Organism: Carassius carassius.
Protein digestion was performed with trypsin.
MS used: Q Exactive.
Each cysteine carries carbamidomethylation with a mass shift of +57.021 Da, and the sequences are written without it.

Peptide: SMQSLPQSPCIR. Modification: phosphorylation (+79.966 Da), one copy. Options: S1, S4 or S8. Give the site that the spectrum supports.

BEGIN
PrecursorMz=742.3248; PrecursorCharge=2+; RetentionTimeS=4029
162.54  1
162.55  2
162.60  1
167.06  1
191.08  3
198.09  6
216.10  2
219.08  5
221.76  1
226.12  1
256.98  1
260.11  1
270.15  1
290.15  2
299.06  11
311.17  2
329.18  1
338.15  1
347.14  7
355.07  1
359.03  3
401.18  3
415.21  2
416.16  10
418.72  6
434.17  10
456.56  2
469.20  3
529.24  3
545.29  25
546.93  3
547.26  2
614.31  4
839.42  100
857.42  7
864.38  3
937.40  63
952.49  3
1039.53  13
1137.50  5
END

The modification sits at S8, so the peptide is SMQSLPQS(+79.97)PCIR. It is S8, and not S4, that fits b4 at 434.17, y7²⁺ at 469.20 and y7 at 937.40. Placement on S8 fits b3 at 347.14, b4 at 434.17 and y7 at 937.40; placement on S1 does not.

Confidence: very high, 99%
Marked peaks:
y7-H3PO4: 839.42
y7: 937.40
y4: 545.29
y9-H3PO4: 1039.53
b4: 434.17
b4-H2O: 416.16
b3: 347.14
int(QS-H2O): 198.09
b2: 219.08
y5-H3PO4: 614.31
b5-H2O: 529.24
y7²⁺: 469.20
a2: 191.08
int(QSL-H2O): 311.17
b5: 547.26
int(QS): 216.10
int(QSL): 329.18
int(MQ): 260.11